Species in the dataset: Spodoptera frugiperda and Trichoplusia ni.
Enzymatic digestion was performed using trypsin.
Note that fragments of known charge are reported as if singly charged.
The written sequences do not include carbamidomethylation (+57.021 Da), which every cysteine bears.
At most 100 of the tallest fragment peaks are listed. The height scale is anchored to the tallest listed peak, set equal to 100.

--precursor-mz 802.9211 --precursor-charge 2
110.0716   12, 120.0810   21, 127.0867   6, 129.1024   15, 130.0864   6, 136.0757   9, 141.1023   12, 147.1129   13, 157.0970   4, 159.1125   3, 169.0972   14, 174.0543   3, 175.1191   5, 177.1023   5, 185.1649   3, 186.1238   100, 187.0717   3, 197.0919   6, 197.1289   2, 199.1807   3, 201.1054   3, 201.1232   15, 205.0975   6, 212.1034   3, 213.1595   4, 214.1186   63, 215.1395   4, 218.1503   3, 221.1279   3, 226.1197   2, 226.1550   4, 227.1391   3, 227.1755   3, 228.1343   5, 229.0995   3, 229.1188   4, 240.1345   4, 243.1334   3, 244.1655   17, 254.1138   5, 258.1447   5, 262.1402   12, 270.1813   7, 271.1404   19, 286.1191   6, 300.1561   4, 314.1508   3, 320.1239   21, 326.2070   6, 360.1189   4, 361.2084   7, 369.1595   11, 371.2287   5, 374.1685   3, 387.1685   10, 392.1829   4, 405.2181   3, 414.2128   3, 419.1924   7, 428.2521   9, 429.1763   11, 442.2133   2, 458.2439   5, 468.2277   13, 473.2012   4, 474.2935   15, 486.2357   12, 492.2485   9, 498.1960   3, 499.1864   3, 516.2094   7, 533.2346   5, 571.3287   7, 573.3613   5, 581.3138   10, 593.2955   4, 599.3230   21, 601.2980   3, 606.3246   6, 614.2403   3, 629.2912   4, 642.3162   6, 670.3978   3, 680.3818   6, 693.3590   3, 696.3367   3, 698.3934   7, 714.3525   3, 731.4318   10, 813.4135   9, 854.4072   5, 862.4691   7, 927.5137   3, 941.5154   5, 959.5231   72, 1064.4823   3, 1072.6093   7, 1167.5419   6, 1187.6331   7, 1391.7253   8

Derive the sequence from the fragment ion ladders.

With m/z 802.9211 and charge 2+, the precursor has a neutral mass of 1603.828 Da.

y ladder, starting at 19.018 for water plus a proton, read from the C-terminus:
y1 147.1129: +128.0951 = K
y2 262.1402: +115.0273 = D
y3 361.2084: +99.0682 = V
y4 474.2935: +113.0851 = L/I
y5 573.3613: +99.0678 = V
y7 731.4318: +158.0705 = a gap consistent with A + S, or G + T
y8 862.4691: +131.0373 = M
y9 959.5231: +97.0540 = P
y10 1072.6093: +113.0862 = L/I
y11 1187.6331: +115.0238 = D
y13 1391.7253: +204.0922 = a gap consistent with F + G
The gap from the last y ion to the whole peptide (MH+) is 213.11, which corresponds to a gap consistent with G + R, or N + V

Stepping through the b ions from the N-terminus, beginning from a proton (1.007):
b2 214.1186: +213.1113 = a gap consistent with G + R, or N + V
b3 271.1404: +57.0218 = G
b5 533.2346: +262.0942 = a gap consistent with D + F, or M + M

The complement of y 1187.6331 lies 147.07 from b 271.1404: F

These steps get as far as [gap 213.1113]GFDLPM[gap 158.0705]VLVDK, leaving the gaps open. Any L could be I.

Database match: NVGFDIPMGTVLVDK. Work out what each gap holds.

NV weighs 213.111, for the gap of 213.1113.
GT weighs 158.069, for the gap of 158.0705.
Peptide mass: 1603.828 Da (calculated).

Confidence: 0.99
Peak identities:
imm F 120.08
y1-18 129.10
y1-17 130.09
y1 147.11
int. VG 157.10
int. GF-28 177.10
int. VL-28 185.16
a2 186.12
b2-17 197.09
int. PM-28 201.11
int. TV 201.12
int. GF 205.10
int. VL 213.16
b2 214.12
int. PM 229.10
int. DI 229.12
int. GTV-18 240.13
b3-17 254.11
int. GTV 258.14
y2 262.14
b3 271.14
int. GFD 320.12
y3 361.21
int. GTVL 371.23
int. PMGT 387.17
int. VGFD 419.19
y4 474.29
int. PMGTV 486.24
b5-17 516.21
b5 533.23
y5 573.36
int. PMGTVL 599.32
b6-17 629.29
y7 731.43
y8 862.47
y9-18 941.52
y9 959.52
y10 1072.61
y11 1187.63
y13 1391.73